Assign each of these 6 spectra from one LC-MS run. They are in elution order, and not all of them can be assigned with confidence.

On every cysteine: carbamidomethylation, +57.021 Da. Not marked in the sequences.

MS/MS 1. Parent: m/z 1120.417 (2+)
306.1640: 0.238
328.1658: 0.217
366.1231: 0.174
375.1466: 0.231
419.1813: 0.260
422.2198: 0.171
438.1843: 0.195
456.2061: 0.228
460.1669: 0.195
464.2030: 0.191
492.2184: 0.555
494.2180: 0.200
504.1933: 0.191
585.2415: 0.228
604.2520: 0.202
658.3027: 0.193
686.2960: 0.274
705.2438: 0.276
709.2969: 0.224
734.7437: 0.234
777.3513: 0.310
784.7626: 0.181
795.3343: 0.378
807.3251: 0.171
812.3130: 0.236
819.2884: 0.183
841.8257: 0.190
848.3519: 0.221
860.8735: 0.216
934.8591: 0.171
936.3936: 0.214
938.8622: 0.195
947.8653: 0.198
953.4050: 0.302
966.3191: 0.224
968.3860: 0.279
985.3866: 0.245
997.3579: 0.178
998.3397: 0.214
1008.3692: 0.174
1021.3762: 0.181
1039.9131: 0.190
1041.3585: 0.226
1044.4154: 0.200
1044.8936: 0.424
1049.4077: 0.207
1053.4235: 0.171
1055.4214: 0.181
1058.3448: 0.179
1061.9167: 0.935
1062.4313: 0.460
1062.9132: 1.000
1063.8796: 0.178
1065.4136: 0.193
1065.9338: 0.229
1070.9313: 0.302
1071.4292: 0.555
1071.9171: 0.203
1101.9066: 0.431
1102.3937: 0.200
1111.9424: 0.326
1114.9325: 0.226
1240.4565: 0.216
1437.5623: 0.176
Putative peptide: EVGSTETS(+79.97)QDGDASSSEGEMR selected as M+1, probability 0.55; alternatively EVGSTETSQDGDAS(+79.97)SSEGEMR selected as M+1, probability 0.15
Peak identities (best match):
306.1640: 0.238 y2
328.1658: 0.217 ?
366.1231: 0.174 ?
375.1466: 0.231 ?
419.1813: 0.260 ?
422.2198: 0.171 ?
438.1843: 0.195 ?
456.2061: 0.228 b5-H2O
460.1669: 0.195 ?
464.2030: 0.191 ?
492.2184: 0.555 y4
494.2180: 0.200 ?
504.1933: 0.191 ?
585.2415: 0.228 b6-H2O
604.2520: 0.202 y5-NH3
658.3027: 0.193 ?
686.2960: 0.274 b7-H2O
705.2438: 0.276 ?
709.2969: 0.224 ?
734.7437: 0.234 ?
777.3513: 0.310 ?
784.7626: 0.181 ?
795.3343: 0.378 y7
807.3251: 0.171 ?
812.3130: 0.236 ?
819.2884: 0.183 ?
841.8257: 0.190 ?
848.3519: 0.221 ?
860.8735: 0.216 ?
934.8591: 0.171 ?
936.3936: 0.214 y9-NH3
938.8622: 0.195 ?
947.8653: 0.198 ?
953.4050: 0.302 y9
966.3191: 0.224 ?
968.3860: 0.279 ?
985.3866: 0.245 ?
997.3579: 0.178 y19-NH3²⁺
998.3397: 0.214 ?
1008.3692: 0.174 ?
1021.3762: 0.181 ?
1039.9131: 0.190 ?
1041.3585: 0.226 ?
1044.4154: 0.200 ?
1044.8936: 0.424 ?
1049.4077: 0.207 ?
1053.4235: 0.171 ?
1055.4214: 0.181 y20²⁺
1058.3448: 0.179 ?
1061.9167: 0.935 ?
1062.4313: 0.460 ?
1062.9132: 1.000 ?
1063.8796: 0.178 ?
1065.4136: 0.193 ?
1065.9338: 0.229 ?
1070.9313: 0.302 parent-H3PO4²⁺
1071.4292: 0.555 parent-H3PO4²⁺ M+1
1071.9171: 0.203 ?
1101.9066: 0.431 ?
1102.3937: 0.200 ?
1111.9424: 0.326 ?
1114.9325: 0.226 ?
1240.4565: 0.216 y12
1437.5623: 0.176 y14-H3PO4

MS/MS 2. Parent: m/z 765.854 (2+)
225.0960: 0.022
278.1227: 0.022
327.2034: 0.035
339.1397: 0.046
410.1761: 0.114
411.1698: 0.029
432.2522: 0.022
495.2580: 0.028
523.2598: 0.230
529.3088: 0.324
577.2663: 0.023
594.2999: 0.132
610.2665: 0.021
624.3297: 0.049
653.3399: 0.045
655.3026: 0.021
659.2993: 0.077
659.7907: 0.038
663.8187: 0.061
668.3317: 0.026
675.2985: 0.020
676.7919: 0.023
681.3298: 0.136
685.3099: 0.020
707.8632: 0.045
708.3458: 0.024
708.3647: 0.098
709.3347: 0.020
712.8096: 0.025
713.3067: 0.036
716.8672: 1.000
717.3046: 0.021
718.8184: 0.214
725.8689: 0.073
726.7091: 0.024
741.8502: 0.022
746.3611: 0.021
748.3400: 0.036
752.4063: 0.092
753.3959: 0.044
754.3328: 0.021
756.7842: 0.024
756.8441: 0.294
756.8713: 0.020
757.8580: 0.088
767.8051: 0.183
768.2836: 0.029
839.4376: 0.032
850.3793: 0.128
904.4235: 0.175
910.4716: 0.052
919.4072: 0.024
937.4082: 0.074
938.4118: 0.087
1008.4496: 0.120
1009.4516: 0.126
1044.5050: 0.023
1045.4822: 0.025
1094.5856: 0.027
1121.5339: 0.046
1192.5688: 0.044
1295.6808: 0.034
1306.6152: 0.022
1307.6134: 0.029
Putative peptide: HSNAIASPGS(+79.97)PSLGR, probability 0.99
Peak identities:
225.0960: 0.022 b2
278.1227: 0.022 ?
327.2034: 0.035 ?
339.1397: 0.046 b3
410.1761: 0.114 b4
411.1698: 0.029 ?
432.2522: 0.022 y4
495.2580: 0.028 ?
523.2598: 0.230 b5
529.3088: 0.324 y5
577.2663: 0.023 b6-NH3
594.2999: 0.132 b6
610.2665: 0.021 ?
624.3297: 0.049 ?
653.3399: 0.045 ?
655.3026: 0.021 ?
659.2993: 0.077 ?
659.7907: 0.038 ?
663.8187: 0.061 ?
668.3317: 0.026 ?
675.2985: 0.020 ?
676.7919: 0.023 ?
681.3298: 0.136 b7
685.3099: 0.020 ?
707.8632: 0.045 ?
708.3458: 0.024 ?
708.3647: 0.098 ?
709.3347: 0.020 ?
712.8096: 0.025 ?
713.3067: 0.036 ?
716.8672: 1.000 parent-H3PO4²⁺
717.3046: 0.021 ?
718.8184: 0.214 ?
725.8689: 0.073 ?
726.7091: 0.024 ?
741.8502: 0.022 ?
746.3611: 0.021 ?
748.3400: 0.036 ?
752.4063: 0.092 y8-H3PO4
753.3959: 0.044 ?
754.3328: 0.021 ?
756.7842: 0.024 ?
756.8441: 0.294 parent-H2O²⁺
756.8713: 0.020 ?
757.8580: 0.088 ?
767.8051: 0.183 ?
768.2836: 0.029 ?
839.4376: 0.032 y9-H3PO4
850.3793: 0.128 y8
904.4235: 0.175 b10-H3PO4
910.4716: 0.052 y10-H3PO4
919.4072: 0.024 y9-H2O
937.4082: 0.074 y9
938.4118: 0.087 y9 M+1
1008.4496: 0.120 y10
1009.4516: 0.126 y10 M+1
1044.5050: 0.023 ?
1045.4822: 0.025 ?
1094.5856: 0.027 y12-H3PO4
1121.5339: 0.046 y11
1192.5688: 0.044 y12
1295.6808: 0.034 y14-H3PO4
1306.6152: 0.022 y13
1307.6134: 0.029 y13 M+1

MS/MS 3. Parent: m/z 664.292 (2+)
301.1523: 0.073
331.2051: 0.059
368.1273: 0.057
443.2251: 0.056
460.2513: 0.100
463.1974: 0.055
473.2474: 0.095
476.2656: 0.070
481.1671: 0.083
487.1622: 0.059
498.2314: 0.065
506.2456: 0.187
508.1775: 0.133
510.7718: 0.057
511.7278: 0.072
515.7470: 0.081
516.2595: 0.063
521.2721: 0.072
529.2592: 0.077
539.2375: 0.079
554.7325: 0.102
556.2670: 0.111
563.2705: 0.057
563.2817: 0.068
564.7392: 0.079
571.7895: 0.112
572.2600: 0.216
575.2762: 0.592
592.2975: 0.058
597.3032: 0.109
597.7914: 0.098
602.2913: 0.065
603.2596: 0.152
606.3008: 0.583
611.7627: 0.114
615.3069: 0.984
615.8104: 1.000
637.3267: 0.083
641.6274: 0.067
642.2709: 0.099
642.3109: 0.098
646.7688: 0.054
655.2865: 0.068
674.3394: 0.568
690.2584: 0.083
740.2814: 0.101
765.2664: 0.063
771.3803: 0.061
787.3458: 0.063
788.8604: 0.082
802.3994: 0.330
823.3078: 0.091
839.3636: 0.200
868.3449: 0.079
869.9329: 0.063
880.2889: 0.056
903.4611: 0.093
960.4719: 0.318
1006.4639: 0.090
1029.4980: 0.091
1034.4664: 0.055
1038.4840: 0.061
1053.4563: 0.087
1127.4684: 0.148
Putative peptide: SLS(+79.97)GTQVDEGVR, probability 0.95
Peak identities:
301.1523: 0.073 ?
331.2051: 0.059 y3
368.1273: 0.057 b3
443.2251: 0.056 y4-NH3
460.2513: 0.100 y4
463.1974: 0.055 ?
473.2474: 0.095 ?
476.2656: 0.070 ?
481.1671: 0.083 ?
487.1622: 0.059 ?
498.2314: 0.065 ?
506.2456: 0.187 ?
508.1775: 0.133 b5-H2O
510.7718: 0.057 ?
511.7278: 0.072 ?
515.7470: 0.081 ?
516.2595: 0.063 ?
521.2721: 0.072 ?
529.2592: 0.077 ?
539.2375: 0.079 ?
554.7325: 0.102 ?
556.2670: 0.111 b6-H3PO4
563.2705: 0.057 ?
563.2817: 0.068 ?
564.7392: 0.079 ?
571.7895: 0.112 y11-H3PO4²⁺
572.2600: 0.216 ?
575.2762: 0.592 y5
592.2975: 0.058 ?
597.3032: 0.109 ?
597.7914: 0.098 ?
602.2913: 0.065 ?
603.2596: 0.152 ?
606.3008: 0.583 ?
611.7627: 0.114 ?
615.3069: 0.984 parent-H3PO4²⁺
615.8104: 1.000 parent-H3PO4²⁺ M+1
637.3267: 0.083 ?
641.6274: 0.067 ?
642.2709: 0.099 ?
642.3109: 0.098 ?
646.7688: 0.054 ?
655.2865: 0.068 parent-H2O²⁺
674.3394: 0.568 y6
690.2584: 0.083 ?
740.2814: 0.101 ?
765.2664: 0.063 ?
771.3803: 0.061 ?
787.3458: 0.063 ?
788.8604: 0.082 ?
802.3994: 0.330 y7
823.3078: 0.091 ?
839.3636: 0.200 ?
868.3449: 0.079 b8
869.9329: 0.063 ?
880.2889: 0.056 ?
903.4611: 0.093 y8
960.4719: 0.318 y9
1006.4639: 0.090 ?
1029.4980: 0.091 y10-H3PO4
1034.4664: 0.055 ?
1038.4840: 0.061 ?
1053.4563: 0.087 ?
1127.4684: 0.148 y10

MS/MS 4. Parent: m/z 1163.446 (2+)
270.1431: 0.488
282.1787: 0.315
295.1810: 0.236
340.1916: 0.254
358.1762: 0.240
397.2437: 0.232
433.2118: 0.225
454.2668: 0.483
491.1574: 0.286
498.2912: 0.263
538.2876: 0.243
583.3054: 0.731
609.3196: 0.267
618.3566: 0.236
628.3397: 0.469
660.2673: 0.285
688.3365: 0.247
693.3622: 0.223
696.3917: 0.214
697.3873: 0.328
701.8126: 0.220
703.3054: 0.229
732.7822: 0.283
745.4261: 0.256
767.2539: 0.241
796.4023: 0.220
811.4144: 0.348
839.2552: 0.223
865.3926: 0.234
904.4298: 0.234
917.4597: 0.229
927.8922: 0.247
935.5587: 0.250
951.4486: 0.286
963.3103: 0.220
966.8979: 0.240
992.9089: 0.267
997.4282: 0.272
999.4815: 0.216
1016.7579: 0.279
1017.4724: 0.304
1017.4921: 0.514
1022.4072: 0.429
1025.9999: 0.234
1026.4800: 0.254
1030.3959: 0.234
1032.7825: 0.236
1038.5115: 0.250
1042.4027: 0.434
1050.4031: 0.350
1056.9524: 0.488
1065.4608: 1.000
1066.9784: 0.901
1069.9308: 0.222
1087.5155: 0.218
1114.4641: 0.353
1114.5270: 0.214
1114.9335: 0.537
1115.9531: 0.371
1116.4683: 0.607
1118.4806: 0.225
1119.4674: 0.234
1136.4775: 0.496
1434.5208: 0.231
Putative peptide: APTLAELDS(+79.97)SES(+79.97)EEET(+79.97)LHK, probability 0.15; alternatively APTLAELDS(+79.97)S(+79.97)ESEEET(+79.97)LHK, probability 0.10; alternatively APTLAELDSS(+79.97)ES(+79.97)EEET(+79.97)LHK, probability 0.05
Peak identities (best match):
270.1431: 0.488 b3
282.1787: 0.315 ?
295.1810: 0.236 ?
340.1916: 0.254 ?
358.1762: 0.240 ?
397.2437: 0.232 ?
433.2118: 0.225 ?
454.2668: 0.483 b5
491.1574: 0.286 ?
498.2912: 0.263 ?
538.2876: 0.243 ?
583.3054: 0.731 b6
609.3196: 0.267 ?
618.3566: 0.236 ?
628.3397: 0.469 ?
660.2673: 0.285 ?
688.3365: 0.247 ?
693.3622: 0.223 ?
696.3917: 0.214 b7
697.3873: 0.328 ?
701.8126: 0.220 ?
703.3054: 0.229 ?
732.7822: 0.283 ?
745.4261: 0.256 ?
767.2539: 0.241 ?
796.4023: 0.220 ?
811.4144: 0.348 b8
839.2552: 0.223 ?
865.3926: 0.234 ?
904.4298: 0.234 ?
917.4597: 0.229 ?
927.8922: 0.247 ?
935.5587: 0.250 ?
951.4486: 0.286 ?
963.3103: 0.220 y15-H2O²⁺
966.8979: 0.240 ?
992.9089: 0.267 ?
997.4282: 0.272 ?
999.4815: 0.216 ?
1016.7579: 0.279 ?
1017.4724: 0.304 ?
1017.4921: 0.514 ?
1022.4072: 0.429 ?
1025.9999: 0.234 ?
1026.4800: 0.254 ?
1030.3959: 0.234 y17-H3PO4²⁺
1032.7825: 0.236 ?
1038.5115: 0.250 ?
1042.4027: 0.434 ?
1050.4031: 0.350 ?
1056.9524: 0.488 ?
1065.4608: 1.000 b10
1066.9784: 0.901 ?
1069.9308: 0.222 ?
1087.5155: 0.218 ?
1114.4641: 0.353 parent-H3PO4²⁺
1114.5270: 0.214 ?
1114.9335: 0.537 ?
1115.9531: 0.371 ?
1116.4683: 0.607 ?
1118.4806: 0.225 ?
1119.4674: 0.234 ?
1136.4775: 0.496 ?
1434.5208: 0.231 ?

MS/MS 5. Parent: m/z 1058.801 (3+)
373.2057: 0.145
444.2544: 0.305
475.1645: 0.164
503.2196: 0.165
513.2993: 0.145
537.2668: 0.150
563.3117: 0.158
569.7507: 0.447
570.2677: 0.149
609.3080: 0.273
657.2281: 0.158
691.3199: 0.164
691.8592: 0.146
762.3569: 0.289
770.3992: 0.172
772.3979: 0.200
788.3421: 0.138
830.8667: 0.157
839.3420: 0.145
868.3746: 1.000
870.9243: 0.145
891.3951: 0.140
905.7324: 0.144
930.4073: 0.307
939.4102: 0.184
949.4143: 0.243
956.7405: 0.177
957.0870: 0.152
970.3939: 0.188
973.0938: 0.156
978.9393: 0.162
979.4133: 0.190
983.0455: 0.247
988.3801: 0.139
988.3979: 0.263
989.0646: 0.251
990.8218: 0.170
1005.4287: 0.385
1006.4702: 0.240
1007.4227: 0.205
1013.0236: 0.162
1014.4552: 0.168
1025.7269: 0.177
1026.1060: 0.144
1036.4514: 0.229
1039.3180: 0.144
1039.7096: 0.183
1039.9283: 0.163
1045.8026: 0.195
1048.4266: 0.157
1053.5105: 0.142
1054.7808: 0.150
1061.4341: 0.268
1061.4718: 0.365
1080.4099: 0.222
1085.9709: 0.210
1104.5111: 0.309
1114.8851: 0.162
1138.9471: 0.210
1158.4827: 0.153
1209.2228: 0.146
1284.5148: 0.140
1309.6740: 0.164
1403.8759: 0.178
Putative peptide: SVVSTGS(+79.97)LQCEDLADDTVLVGGEACSPTAR, probability 0.45; alternatively S(+79.97)VVSTGSLQCEDLADDTVLVGGEACSPTAR, probability 0.15; alternatively SVVS(+79.97)TGSLQCEDLADDTVLVGGEACSPTAR, probability 0.10; alternatively SVVST(+79.97)GSLQCEDLADDTVLVGGEACSPTAR, probability 0.10
Peak identities (best match):
373.2057: 0.145 b4
444.2544: 0.305 y4
475.1645: 0.164 ?
503.2196: 0.165 y10²⁺
513.2993: 0.145 ?
537.2668: 0.150 ?
563.3117: 0.158 ?
569.7507: 0.447 ?
570.2677: 0.149 ?
609.3080: 0.273 y12²⁺
657.2281: 0.158 ?
691.3199: 0.164 y6
691.8592: 0.146 ?
762.3569: 0.289 y7
770.3992: 0.172 ?
772.3979: 0.200 ?
788.3421: 0.138 ?
830.8667: 0.157 ?
839.3420: 0.145 ?
868.3746: 1.000 ?
870.9243: 0.145 ?
891.3951: 0.140 y8
905.7324: 0.144 ?
930.4073: 0.307 y9-H2O
939.4102: 0.184 b9
949.4143: 0.243 ?
956.7405: 0.177 ?
957.0870: 0.152 ?
970.3939: 0.188 ?
973.0938: 0.156 ?
978.9393: 0.162 ?
979.4133: 0.190 ?
983.0455: 0.247 ?
988.3801: 0.139 ?
988.3979: 0.263 y10-NH3
989.0646: 0.251 ?
990.8218: 0.170 ?
1005.4287: 0.385 y10
1006.4702: 0.240 ?
1007.4227: 0.205 ?
1013.0236: 0.162 ?
1014.4552: 0.168 ?
1025.7269: 0.177 ?
1026.1060: 0.144 ?
1036.4514: 0.229 ?
1039.3180: 0.144 ?
1039.7096: 0.183 ?
1039.9283: 0.163 ?
1045.8026: 0.195 ?
1048.4266: 0.157 ?
1053.5105: 0.142 ?
1054.7808: 0.150 ?
1061.4341: 0.268 ?
1061.4718: 0.365 ?
1080.4099: 0.222 ?
1085.9709: 0.210 ?
1104.5111: 0.309 y11
1114.8851: 0.162 ?
1138.9471: 0.210 ?
1158.4827: 0.153 ?
1209.2228: 0.146 ?
1284.5148: 0.140 ?
1309.6740: 0.164 ?
1403.8759: 0.178 ?

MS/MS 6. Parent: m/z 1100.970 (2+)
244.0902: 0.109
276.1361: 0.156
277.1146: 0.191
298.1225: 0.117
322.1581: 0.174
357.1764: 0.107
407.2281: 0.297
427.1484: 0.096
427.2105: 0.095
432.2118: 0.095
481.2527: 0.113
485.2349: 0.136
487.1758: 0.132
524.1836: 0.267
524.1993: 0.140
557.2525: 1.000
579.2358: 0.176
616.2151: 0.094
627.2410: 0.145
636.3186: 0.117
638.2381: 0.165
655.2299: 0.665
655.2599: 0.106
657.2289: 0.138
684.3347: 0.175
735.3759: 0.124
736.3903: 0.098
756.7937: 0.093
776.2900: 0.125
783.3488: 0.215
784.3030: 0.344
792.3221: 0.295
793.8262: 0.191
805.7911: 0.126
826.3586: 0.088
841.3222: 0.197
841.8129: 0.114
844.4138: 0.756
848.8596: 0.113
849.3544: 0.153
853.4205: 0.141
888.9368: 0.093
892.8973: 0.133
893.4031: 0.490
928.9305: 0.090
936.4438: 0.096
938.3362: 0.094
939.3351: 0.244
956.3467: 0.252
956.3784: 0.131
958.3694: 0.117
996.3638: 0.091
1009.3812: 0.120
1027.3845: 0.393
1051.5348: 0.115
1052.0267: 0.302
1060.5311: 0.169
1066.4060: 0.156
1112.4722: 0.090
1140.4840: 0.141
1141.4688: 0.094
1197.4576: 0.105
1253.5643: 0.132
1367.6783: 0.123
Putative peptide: KS(+79.97)PMMPENAENEGDALLQF, probability 0.90
Peak identities:
244.0902: 0.109 int(GDA)
276.1361: 0.156 y2-H2O
277.1146: 0.191 y2-NH3
298.1225: 0.117 ?
322.1581: 0.174 ?
357.1764: 0.107 int(GDAL)
407.2281: 0.297 y3
427.1484: 0.096 ?
427.2105: 0.095 ?
432.2118: 0.095 ?
481.2527: 0.113 ?
485.2349: 0.136 ?
487.1758: 0.132 ?
524.1836: 0.267 ?
524.1993: 0.140 b4
557.2525: 1.000 b5-H3PO4
579.2358: 0.176 ?
616.2151: 0.094 ?
627.2410: 0.145 a5
636.3186: 0.117 ?
638.2381: 0.165 ?
655.2299: 0.665 b5
655.2599: 0.106 b11²⁺
657.2289: 0.138 ?
684.3347: 0.175 ?
735.3759: 0.124 ?
736.3903: 0.098 ?
756.7937: 0.093 b14-H3PO4²⁺
776.2900: 0.125 ?
783.3488: 0.215 b7-H3PO4
784.3030: 0.344 ?
792.3221: 0.295 b15-H3PO4²⁺
793.8262: 0.191 ?
805.7911: 0.126 b14²⁺
826.3586: 0.088 ?
841.3222: 0.197 b15²⁺
841.8129: 0.114 ?
844.4138: 0.756 ?
848.8596: 0.113 b16-H3PO4²⁺
849.3544: 0.153 b16-H3PO4²⁺ M+1
853.4205: 0.141 ?
888.9368: 0.093 ?
892.8973: 0.133 ?
893.4031: 0.490 ?
928.9305: 0.090 ?
936.4438: 0.096 ?
938.3362: 0.094 ?
939.3351: 0.244 ?
956.3467: 0.252 ?
956.3784: 0.131 ?
958.3694: 0.117 ?
996.3638: 0.091 ?
1009.3812: 0.120 ?
1027.3845: 0.393 ?
1051.5348: 0.115 ?
1052.0267: 0.302 ?
1060.5311: 0.169 ?
1066.4060: 0.156 b9
1112.4722: 0.090 ?
1140.4840: 0.141 ?
1141.4688: 0.094 ?
1197.4576: 0.105 ?
1253.5643: 0.132 ?
1367.6783: 0.123 ?

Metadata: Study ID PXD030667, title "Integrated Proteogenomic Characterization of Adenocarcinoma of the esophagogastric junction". Source organism: Homo sapiens. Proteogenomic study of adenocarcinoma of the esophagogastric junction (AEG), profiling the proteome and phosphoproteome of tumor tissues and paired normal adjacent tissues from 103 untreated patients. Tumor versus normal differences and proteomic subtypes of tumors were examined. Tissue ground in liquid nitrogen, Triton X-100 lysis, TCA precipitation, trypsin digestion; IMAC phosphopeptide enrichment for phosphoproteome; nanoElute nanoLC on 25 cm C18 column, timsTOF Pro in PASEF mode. Protein digestion was performed with trypsin.